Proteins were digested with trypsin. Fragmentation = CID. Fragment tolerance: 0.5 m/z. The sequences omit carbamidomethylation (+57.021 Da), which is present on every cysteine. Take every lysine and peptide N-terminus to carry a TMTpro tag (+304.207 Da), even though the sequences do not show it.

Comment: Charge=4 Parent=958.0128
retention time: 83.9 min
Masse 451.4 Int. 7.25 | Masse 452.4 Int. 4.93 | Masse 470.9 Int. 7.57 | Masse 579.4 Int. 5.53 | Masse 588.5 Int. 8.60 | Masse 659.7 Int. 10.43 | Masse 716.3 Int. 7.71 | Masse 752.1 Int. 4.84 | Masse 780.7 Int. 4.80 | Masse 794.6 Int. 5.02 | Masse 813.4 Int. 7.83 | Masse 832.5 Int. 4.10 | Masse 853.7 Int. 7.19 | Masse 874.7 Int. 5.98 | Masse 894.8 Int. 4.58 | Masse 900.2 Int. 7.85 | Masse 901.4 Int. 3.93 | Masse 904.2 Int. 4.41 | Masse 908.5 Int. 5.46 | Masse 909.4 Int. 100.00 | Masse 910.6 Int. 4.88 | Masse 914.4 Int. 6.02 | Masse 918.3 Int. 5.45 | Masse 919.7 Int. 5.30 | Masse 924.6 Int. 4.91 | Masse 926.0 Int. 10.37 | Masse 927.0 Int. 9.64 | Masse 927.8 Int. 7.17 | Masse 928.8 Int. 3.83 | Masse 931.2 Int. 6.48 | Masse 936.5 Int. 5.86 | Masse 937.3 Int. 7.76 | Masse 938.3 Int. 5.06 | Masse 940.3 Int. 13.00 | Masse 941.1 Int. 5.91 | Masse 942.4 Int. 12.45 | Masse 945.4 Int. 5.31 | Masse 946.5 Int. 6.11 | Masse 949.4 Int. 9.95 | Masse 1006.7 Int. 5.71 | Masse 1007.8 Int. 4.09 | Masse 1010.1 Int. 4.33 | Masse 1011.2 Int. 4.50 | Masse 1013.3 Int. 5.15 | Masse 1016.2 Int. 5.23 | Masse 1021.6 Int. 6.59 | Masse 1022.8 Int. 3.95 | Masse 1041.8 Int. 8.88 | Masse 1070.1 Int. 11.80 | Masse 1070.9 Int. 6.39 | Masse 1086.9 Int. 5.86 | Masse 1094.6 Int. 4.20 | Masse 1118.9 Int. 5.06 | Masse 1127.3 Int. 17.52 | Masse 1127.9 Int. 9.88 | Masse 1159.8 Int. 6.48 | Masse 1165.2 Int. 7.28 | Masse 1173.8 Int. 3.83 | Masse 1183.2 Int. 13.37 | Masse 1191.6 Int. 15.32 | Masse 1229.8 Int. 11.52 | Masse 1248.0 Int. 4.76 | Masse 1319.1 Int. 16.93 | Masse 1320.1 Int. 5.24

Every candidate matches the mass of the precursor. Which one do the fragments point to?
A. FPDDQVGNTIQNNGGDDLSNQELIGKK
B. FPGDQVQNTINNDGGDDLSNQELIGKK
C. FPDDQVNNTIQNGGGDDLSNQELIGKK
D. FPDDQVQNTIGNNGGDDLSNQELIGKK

Option C.

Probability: 99%
Ions assigned:
1127.3,y16^2+
1191.6,y17^2+
1070.1,y15^2+
1041.8,y14^2+
451.4,y1
1006.7,b6
1013.3,y13^2+
1007.8,b6 isotope